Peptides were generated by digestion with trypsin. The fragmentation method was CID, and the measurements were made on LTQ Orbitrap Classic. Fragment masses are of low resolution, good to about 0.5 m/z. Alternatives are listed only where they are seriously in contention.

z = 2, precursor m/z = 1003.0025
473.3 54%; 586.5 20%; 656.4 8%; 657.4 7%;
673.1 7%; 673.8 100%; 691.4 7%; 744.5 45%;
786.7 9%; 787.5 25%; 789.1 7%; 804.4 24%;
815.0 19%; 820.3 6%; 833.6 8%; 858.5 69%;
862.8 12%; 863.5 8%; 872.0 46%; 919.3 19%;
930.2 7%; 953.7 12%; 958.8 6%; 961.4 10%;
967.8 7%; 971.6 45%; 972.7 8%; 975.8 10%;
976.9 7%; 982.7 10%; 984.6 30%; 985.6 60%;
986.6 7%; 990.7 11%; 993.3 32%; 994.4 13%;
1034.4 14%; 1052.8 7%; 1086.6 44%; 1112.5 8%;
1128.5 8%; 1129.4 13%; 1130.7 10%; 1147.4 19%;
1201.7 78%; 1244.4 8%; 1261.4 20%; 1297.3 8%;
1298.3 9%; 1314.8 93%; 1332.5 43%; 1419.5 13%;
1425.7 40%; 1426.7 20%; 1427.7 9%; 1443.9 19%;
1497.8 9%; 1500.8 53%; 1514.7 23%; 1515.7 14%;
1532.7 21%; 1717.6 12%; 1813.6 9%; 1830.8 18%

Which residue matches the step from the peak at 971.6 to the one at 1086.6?
Gap: 115.0 | Match: aspartate (D) | Residue mass: 115.0

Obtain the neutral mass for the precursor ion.
2003.990 Da; that is (m/z − 1.00728) times 2.

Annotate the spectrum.
473.3 = y_4, 586.5 = y_5 +I, 744.5 = y_7 +AS, 858.5 = y_8 +N, 971.6 = y_9 +L, 1086.6 = y_10 +D, 1201.7 = y_11 +D, 1314.8 = y_12 +I, 1443.9 = y_13 +E, 1500.8 = y_14 +G, 815.0 = y_15(2+) +Q, 872.0 = y_16(2+) +N, 691.4 = b_6, 804.4 = b_7 +I, 919.3 = b_8 +D, 1034.4 = b_9 +D, 1147.4 = b_10 +L, 1261.4 = b_11 +N, 1332.5 = b_12 +A, 1419.5 = b_13 +S, 1532.7 = b_14 +I, 1717.6 = b_16 +NA, 1830.8 = b_17 +L, 656.4 = y_6-17, 787.5 = b_7-17, 1130.7 = b_10-17, 1514.7 = b_14-18, 953.7 = y_17(2+) or y_9-18, 972.7 = y_9 M+1, 1515.7 = b_14-18 M+1

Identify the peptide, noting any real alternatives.
VYNQGEIDDLNASINALR
Confidence: firm

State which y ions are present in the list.
y4, y5, y7, y8, y9, y10, y11, y12, y13, y14, y15 and y16.